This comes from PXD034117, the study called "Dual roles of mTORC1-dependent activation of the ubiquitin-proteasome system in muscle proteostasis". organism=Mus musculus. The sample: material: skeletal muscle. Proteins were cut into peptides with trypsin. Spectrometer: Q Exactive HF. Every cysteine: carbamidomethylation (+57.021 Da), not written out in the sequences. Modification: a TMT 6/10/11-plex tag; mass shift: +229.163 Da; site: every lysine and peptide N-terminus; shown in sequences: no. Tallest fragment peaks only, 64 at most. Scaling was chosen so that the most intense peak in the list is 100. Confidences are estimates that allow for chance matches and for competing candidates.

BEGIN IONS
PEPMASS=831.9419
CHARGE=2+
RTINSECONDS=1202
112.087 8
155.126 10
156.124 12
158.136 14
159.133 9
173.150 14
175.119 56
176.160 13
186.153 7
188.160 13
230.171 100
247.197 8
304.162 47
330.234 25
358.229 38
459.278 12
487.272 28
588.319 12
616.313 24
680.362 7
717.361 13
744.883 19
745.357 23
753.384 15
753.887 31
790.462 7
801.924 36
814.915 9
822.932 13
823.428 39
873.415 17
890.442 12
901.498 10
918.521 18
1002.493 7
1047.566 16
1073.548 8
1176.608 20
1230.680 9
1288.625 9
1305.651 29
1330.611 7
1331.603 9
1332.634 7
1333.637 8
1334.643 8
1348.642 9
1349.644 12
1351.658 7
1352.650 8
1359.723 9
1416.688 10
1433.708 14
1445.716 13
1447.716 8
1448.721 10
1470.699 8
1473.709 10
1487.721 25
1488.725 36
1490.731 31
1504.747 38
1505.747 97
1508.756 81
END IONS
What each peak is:
m/z 175.119: y1
m/z 304.162: y2
m/z 790.462: y4
m/z 918.521: y5
m/z 1047.566: y6
m/z 1176.608: y7
m/z 1305.651: y8
m/z 358.229: b1
m/z 487.272: b2
m/z 616.313: b3
m/z 745.357: b4
m/z 873.415: b5
m/z 1230.680: b6
m/z 1359.723: b7
m/z 680.362: b7++
m/z 744.883: b8++
m/z 901.498: y5-NH3
m/z 1288.625: y8-NH3
m/z 330.234: a1
m/z 459.278: a2
m/z 588.319: a3
m/z 717.361: a4
m/z 822.932: precursor-H2O++
m/z 823.428: precursor-NH3++
m/z 112.087: immonium R-NH3
m/z 230.171: tag ion
Top hit: QEEEQKEER 99%
Calculated mass: 1661.8626 Da; Precursor mass error: +4.0 ppm; Explained intensity: 47%; Bonds covered: 8 of 8; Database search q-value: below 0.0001; Protein's organism: Mus musculus; Observed mass: 1661.869 Da